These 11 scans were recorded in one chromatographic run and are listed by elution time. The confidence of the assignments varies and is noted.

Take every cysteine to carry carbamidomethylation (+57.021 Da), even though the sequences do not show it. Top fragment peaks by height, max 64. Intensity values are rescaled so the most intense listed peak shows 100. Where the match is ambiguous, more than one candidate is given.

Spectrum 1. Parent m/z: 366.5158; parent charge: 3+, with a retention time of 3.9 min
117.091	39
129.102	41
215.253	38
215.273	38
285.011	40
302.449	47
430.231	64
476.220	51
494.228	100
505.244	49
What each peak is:
  129.102 y1-H2O
  430.231 y4-CH4SO
  476.220 b8^2
  494.228 y4
  505.244 b4
Assignment: M[Oxidation]KQTVEAM[Oxidation]K (90%)
Mods: oxidation on M1 and oxidation on M8
Calculated monoisotopic mass: 1096.5257 Da
Precursor error: -0.1 ppm
Organism: Homo sapiens
Neutral mass: 1096.526 Da

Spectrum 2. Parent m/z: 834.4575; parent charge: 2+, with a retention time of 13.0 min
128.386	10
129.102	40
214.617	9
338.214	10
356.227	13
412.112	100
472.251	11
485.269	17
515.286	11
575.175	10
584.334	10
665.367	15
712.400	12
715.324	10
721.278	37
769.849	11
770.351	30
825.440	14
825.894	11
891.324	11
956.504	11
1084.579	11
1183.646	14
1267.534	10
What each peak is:
  129.102 y1-H2O
  338.214 b4-H2O
  356.227 b4
  472.251 y4
  485.269 b5
  584.334 b6
  712.400 b7
  715.324 y6
  825.440 prec-H2O^2
  956.504 y8
  1084.579 y9
  1183.646 y10
Assignment: GGKIEVQLKNEHTSK (90%)
Mods: none
Calculated monoisotopic mass: 1666.9002 Da
Precursor error: +0.1 ppm
Organism: Homo sapiens
Neutral mass: 1666.900 Da

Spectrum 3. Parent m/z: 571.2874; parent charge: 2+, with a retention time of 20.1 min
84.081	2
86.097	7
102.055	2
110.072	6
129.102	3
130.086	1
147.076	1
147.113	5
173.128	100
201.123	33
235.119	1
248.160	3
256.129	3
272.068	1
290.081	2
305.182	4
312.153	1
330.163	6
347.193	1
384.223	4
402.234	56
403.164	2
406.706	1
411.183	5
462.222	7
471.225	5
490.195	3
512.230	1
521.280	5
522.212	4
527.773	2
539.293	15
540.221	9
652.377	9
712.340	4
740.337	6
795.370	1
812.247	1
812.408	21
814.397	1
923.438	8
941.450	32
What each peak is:
  84.081 imm. K-NH3
  86.097 imm. L/I
  102.055 imm. E
  110.072 imm. H
  129.102 y1-H2O
  130.086 y1-NH3
  147.113 y1
  173.128 a2
  201.123 b2
  235.119 internal-HP
  248.160 y2
  256.129 internal-PGT
  272.068 internal-EC-H2O
  290.081 internal-EC
  305.182 y3
  312.153 b3-H2O
  330.163 b3
  384.223 y4-H2O
  402.234 y4
  403.164 internal-LEC
  406.706 y7^2
  411.183 internal-CLH
  462.222 y8-H2O^2
  471.225 y8^2
  490.195 b4
  521.280 y5-H2O
  527.773 y9^2
  539.293 y5
  540.221 internal-ECLH
  652.377 y6
  712.340 a6
  740.337 b6
  812.408 y7
  923.438 y8-H2O
  941.450 y8
Assignment: SLECLHPGTK (99%)
Mods: only the fixed ones
Calculated monoisotopic mass: 1140.5597 Da
Precursor error: +0.4 ppm
Organism: Homo sapiens
Neutral mass: 1140.560 Da

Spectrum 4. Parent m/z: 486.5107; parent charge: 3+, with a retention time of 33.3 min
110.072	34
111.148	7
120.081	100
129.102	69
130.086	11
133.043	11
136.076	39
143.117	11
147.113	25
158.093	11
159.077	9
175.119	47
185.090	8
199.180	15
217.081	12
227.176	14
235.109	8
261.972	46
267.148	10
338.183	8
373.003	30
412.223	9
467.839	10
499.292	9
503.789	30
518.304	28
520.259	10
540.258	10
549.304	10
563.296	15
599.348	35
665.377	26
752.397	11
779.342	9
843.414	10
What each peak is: nothing assigned
Assignment: unidentified
Neutral mass: 1456.510 Da

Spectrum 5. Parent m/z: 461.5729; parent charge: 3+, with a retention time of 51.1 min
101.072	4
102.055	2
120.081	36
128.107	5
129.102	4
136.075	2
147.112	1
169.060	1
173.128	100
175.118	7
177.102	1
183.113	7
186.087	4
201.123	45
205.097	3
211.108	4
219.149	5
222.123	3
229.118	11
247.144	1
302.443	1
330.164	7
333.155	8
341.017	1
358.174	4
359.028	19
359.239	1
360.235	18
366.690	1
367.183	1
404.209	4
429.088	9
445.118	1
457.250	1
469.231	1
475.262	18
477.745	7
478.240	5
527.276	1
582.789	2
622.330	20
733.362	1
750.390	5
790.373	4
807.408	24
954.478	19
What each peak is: nothing assigned
Assignment: not identified
Neutral mass: 1381.697 Da

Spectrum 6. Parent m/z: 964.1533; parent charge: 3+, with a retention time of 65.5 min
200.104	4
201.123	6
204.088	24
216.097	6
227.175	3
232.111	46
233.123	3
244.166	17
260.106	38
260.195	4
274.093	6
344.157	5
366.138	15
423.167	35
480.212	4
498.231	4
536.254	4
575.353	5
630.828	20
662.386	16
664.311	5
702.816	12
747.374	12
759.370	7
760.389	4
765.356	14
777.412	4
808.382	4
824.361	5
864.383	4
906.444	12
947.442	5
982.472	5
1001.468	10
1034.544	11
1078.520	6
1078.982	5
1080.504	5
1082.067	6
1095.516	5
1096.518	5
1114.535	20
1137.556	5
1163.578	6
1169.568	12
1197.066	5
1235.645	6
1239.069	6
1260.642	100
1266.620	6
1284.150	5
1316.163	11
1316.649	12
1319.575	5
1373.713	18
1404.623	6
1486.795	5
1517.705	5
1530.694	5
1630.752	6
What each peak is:
  227.175 internal-IL
  232.111 a2
  260.106 b2
  260.195 y2
  423.167 b3
  536.254 b4
  575.353 y5
  630.828 y11^2
  662.386 y6
  664.311 b5
  702.816 b11^2
  760.389 y7-NH3
  765.356 b6
  777.412 y7
  906.444 y8
  1034.544 y9
  1163.578 y10
  1169.568 y20-NH3^2
  1260.642 y11
  1316.163 y22^2
  1373.713 y12
  1404.623 b11
  1486.795 y13
  1517.705 b12
Assignment: CVYLQTSM[Oxidation]KYNILPEKEDSPFALK (99%)
Mods: oxidation on M8
Calculated monoisotopic mass: 2889.4293 Da
Precursor error: +3.0 ppm
Organism: Homo sapiens
Neutral mass: 2889.438 Da

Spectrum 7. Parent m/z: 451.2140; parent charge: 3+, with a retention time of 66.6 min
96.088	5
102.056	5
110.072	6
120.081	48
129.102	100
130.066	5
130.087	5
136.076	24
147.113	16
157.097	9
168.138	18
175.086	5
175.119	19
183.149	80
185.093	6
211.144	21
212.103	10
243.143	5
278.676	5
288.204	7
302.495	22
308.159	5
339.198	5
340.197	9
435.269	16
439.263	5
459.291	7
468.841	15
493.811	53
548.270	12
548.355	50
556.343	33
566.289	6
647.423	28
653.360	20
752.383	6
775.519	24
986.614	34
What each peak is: nothing assigned
Assignment: no confident match
Neutral mass: 1350.620 Da

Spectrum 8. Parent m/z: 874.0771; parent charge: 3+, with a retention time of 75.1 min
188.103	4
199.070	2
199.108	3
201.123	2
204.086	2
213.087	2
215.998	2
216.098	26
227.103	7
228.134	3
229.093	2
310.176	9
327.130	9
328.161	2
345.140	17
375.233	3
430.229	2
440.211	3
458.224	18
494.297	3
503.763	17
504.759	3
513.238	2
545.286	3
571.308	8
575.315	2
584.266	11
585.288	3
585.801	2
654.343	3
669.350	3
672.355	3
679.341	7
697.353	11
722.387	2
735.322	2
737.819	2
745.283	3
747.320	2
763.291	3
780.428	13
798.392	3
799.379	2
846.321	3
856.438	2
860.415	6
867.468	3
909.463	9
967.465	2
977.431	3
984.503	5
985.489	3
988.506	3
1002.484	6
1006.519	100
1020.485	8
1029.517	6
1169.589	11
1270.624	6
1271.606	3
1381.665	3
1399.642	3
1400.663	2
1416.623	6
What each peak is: nothing assigned
Assignment: unidentified
Neutral mass: 2619.209 Da

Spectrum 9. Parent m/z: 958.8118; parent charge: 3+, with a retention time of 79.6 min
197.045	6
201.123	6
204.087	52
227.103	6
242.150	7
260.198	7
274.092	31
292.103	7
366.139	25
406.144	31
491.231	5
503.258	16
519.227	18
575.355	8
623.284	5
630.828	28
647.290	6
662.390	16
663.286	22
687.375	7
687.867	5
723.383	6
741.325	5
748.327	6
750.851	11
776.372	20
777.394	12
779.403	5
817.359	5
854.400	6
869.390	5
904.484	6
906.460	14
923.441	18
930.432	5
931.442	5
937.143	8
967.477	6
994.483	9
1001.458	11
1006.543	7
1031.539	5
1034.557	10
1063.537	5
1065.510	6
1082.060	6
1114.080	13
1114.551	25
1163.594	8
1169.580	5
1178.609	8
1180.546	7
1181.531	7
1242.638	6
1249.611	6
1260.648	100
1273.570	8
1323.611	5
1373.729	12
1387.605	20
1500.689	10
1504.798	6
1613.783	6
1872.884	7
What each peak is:
  260.198 y2
  575.355 y5
  630.828 y11^2
  647.290 b5-NH3
  662.390 y6
  687.375 y12^2
  748.327 b6-NH3
  906.460 y8
  1034.557 y9
  1163.594 y10
  1242.638 y11-H2O
  1260.648 y11
  1373.729 y12
Assignment: CVYLQTSMKYNILPEKEDSPFALK (90%)
Mods: only the fixed ones
Calculated monoisotopic mass: 2873.4343 Da
Precursor error: -7.2 ppm
Organism: Homo sapiens
Neutral mass: 2873.414 Da

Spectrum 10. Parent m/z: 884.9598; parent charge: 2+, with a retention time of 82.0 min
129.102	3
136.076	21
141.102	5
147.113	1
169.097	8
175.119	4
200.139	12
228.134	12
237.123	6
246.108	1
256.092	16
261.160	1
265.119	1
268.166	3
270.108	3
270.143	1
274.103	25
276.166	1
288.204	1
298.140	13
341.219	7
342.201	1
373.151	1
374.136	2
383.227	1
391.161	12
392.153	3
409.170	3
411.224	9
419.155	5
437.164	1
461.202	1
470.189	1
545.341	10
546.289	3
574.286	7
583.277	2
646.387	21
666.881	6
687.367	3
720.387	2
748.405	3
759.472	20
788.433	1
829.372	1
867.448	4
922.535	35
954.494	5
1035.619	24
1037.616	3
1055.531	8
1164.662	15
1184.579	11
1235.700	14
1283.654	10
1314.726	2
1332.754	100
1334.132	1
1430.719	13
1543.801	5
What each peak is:
  136.076 imm. Y
  141.102 internal-PA-CO
  169.097 internal-PA
  175.119 y1
  237.123 internal-TY-CO
  246.108 a3
  256.092 b3-H2O
  265.119 internal-TY
  274.103 b3
  288.204 y2
  298.140 internal-PAE
  409.170 a4
  411.224 internal-PAEL
  419.155 b4-H2O
  437.164 b4
  461.202 internal-YPAE
  545.341 y5
  574.286 internal-PAELY
  646.387 y6
  666.881 y12^2
  687.367 internal-PAELYI
  748.405 y13^2
  759.472 y7
  829.372 b8-H2O
  922.535 y8
  1035.619 y9
  1164.662 y10
  1235.700 y11
  1332.754 y12
Assignment: GDTYPAELYITGSILR (99%)
Mods: none
Calculated monoisotopic mass: 1767.9043 Da
Precursor error: +0.4 ppm
Organism: Homo sapiens
Neutral mass: 1767.905 Da

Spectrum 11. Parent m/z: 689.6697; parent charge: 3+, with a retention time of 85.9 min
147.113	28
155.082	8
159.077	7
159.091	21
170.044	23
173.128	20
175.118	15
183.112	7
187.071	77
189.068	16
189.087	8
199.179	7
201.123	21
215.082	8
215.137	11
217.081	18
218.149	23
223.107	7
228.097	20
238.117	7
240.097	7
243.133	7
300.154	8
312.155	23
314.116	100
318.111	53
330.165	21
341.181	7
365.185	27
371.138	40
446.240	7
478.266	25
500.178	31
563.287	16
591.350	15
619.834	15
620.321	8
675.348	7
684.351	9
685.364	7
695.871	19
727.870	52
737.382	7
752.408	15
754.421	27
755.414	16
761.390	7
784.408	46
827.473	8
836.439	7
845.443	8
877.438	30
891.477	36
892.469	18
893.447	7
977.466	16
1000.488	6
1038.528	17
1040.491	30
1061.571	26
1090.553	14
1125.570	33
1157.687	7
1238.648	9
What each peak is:
  147.113 y1
  155.082 a2
  159.077 internal-GE-CO
  187.071 internal-GE
  189.068 internal-MG
  189.087 internal-SE-CO
  201.123 y2-NH3
  215.137 internal-EL-CO
  217.081 internal-SE
  218.149 y2
  243.133 internal-EL
  300.154 internal-GEL
  312.155 internal-ELS-H2O
  314.116 b3
  318.111 internal-MGE
  330.165 internal-ELS
  365.185 y3
  371.138 b4
  446.240 y7^2
  478.266 y4
  500.178 b5
  563.287 y9^2
  591.350 y5
  619.834 y10^2
  675.348 y11-H2O^2
  684.351 y11^2
  695.871 y12-CH4SO^2
  727.870 y12^2
  737.382 y6-NH3
  752.408 y13-CH4SO^2
  754.421 y6
  784.408 y13^2
  827.473 y7-CH4SO
  845.443 y15-CH4SO^2
  877.438 y15^2
  891.477 y7
  1038.528 y8
  1061.571 y9-CH4SO
  1125.570 y9
  1238.648 y10
Assignment: [Gln->pyro-Glu]-QAMGELSELSFHYLIM[Oxidation]AK (99%)
Mods: cyclisation to pyroglutamate on the N-terminus and oxidation on M16
Calculated monoisotopic mass: 2065.9853 Da
Precursor error: +1.0 ppm
Organism: Homo sapiens
Neutral mass: 2065.987 Da

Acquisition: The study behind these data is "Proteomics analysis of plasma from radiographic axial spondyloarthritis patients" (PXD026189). Origin (species): Homo sapiens. Recorded for this sample: material: depleted plasma; time: baseline; treatment: none (pre-treatment); clinical group: axial spondyloarthritis, responder. Protease used: trypsin. Acquisition was done on Q Exactive HF.